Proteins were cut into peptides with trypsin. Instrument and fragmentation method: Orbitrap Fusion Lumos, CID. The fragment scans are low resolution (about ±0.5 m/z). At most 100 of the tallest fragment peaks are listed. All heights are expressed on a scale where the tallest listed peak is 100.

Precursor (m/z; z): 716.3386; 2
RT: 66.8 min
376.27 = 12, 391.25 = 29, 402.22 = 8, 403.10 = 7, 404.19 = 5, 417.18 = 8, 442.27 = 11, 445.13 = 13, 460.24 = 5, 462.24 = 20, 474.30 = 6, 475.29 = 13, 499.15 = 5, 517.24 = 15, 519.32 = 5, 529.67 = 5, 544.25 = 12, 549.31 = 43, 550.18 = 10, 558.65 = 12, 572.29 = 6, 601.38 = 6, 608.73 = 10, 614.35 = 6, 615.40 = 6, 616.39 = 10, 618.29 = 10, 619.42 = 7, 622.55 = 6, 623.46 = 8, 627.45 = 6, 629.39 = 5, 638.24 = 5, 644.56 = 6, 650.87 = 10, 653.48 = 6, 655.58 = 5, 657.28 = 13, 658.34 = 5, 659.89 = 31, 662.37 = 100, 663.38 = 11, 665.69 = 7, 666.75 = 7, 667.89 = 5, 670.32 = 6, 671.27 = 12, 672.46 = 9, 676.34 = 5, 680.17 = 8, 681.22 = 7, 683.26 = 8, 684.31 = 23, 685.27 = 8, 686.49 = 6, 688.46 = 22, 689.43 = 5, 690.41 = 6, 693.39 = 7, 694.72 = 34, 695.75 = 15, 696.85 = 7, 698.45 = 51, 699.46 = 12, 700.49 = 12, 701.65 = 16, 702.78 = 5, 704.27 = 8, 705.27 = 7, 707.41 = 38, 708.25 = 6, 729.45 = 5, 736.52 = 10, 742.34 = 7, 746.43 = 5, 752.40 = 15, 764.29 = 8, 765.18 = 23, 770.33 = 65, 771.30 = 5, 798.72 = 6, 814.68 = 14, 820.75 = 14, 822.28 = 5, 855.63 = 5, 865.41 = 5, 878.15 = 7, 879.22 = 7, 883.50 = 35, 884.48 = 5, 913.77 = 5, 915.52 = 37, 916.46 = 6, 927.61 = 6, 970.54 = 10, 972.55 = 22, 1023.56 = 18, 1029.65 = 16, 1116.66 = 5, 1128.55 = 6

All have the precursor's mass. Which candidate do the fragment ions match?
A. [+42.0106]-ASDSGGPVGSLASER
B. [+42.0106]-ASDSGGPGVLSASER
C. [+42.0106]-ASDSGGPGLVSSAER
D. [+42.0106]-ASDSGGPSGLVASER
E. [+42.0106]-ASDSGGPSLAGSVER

Candidate B, [+42.0106]-ASDSGGPGVLSASER. Per candidate, the matched b and y ions number 17 for A, 20 for B, 17 for C, 16 for D and 15 for E.

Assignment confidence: very strong, 99%
Peak annotations: {"391.25": "y3", "462.24": "y4", "549.31": "y5", "662.37": "y6", "915.52": "y9", "972.55": "y10", "1029.65": "y11", "1116.66": "y12", "616.39": "y13 2+", "659.89": "y14 2+", "460.24": "b5", "517.24": "b6", "614.35": "b7", "671.27": "b8", "770.33": "b9", "883.50": "b10", "970.54": "b11", "1128.55": "b13", "442.27": "b5-H2O", "499.15": "b6-H2O", "752.40": "b9-H2O", "865.41": "b10-H2O", "1023.56": "b12-H2O", "742.34": "a9", "707.41": "precursor-H2O 2+", "550.18": "y5 iso1", "663.38": "y6 iso1", "771.30": "b9 iso1", "884.48": "b10 iso1", "916.46": "y9 iso1"}